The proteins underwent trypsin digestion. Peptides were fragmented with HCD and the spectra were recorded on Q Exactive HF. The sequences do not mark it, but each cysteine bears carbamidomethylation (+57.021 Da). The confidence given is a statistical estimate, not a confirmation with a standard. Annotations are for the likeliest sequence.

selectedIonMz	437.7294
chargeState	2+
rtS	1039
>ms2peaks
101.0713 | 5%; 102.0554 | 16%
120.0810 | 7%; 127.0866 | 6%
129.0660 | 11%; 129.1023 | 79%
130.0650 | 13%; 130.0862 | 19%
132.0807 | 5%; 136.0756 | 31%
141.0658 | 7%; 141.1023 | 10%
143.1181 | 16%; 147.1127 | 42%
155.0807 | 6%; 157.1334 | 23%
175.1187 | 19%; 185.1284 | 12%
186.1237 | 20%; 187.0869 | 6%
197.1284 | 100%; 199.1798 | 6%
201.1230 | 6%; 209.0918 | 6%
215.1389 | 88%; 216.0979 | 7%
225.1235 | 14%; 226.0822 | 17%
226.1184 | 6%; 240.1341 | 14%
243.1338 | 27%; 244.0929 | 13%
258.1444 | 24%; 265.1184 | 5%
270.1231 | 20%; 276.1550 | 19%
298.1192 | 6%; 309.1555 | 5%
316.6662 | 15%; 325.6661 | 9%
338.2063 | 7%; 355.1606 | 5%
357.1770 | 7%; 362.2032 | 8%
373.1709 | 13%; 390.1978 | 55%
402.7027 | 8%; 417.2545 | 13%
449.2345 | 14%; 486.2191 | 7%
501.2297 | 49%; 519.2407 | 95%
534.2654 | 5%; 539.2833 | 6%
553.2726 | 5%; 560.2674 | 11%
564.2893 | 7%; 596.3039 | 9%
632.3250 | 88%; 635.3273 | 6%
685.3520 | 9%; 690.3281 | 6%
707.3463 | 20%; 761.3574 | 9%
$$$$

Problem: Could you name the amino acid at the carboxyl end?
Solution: Lysine (K)

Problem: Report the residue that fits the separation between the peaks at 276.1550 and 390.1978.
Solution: The residue matching the gap of 114.0428 is asparagine (N), residue mass 114.0429.

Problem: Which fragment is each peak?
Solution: 102.0554 = a(1) | 129.1023 = y(1)-H2O | 130.0862 = y(1)-NH3 | 147.1127 = y(1) | 215.1389 = a(2) | 216.0979 = internal EN-CO | 225.1235 = b(2)-H2O | 226.0822 = internal EN-H2O | 243.1338 = b(2) | 244.0929 = internal EN | 258.1444 = y(2)-H2O | 276.1550 = y(2) | 316.6662 = y(5)++ | 338.2063 = b(3)-H2O | 357.1770 = internal LEN | 373.1709 = y(3)-NH3 | 390.1978 = y(3) | 486.2191 = internal LENE | 501.2297 = y(4)-H2O | 519.2407 = y(4) | 632.3250 = y(5)

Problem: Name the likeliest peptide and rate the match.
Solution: ELLENEK - 98%

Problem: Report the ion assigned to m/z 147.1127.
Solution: At m/z 147.1127 the ion is y(1), which denotes the last residue (K), charge 1+.

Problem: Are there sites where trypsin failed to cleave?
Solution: No missed sites.

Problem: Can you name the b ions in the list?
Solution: b2.